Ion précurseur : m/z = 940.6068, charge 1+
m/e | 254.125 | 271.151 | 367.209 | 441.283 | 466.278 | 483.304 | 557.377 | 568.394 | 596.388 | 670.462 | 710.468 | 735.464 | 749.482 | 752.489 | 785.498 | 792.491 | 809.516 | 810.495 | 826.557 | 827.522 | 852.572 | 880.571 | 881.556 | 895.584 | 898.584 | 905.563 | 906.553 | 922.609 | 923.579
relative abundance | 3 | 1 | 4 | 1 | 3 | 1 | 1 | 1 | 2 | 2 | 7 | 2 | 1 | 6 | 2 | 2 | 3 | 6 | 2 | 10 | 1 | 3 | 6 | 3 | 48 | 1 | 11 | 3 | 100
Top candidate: NRIVIRGL
Estimated confidence: confident, 99%
Modifications: none
Formula: C41H77N15O10
Theoretical neutral mass: 939.5978 Da
Precursor mass error: +1.8 ppm
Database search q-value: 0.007
What each peak is:
271.15	b_2
441.28	y_4-NH3
466.28	b_4-NH3
483.30	b_4
557.38	y_5
568.39	a_5
596.39	b_5
670.46	y_6
735.46	b_6-NH3
752.49	b_6
792.49	b_7-NH3
809.52	b_7
826.56	y_7
923.58	precursor-NH3

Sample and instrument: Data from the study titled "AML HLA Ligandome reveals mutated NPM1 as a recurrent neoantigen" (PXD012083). The sample was taken from Homo sapiens. Sample conditions: clinical group: acute myeloid leukemia; extract: HLA-bound peptides (immunoprecipitation). The peptides under study were measured in the absence of a protease digestion step. Fragmentation used: HCD.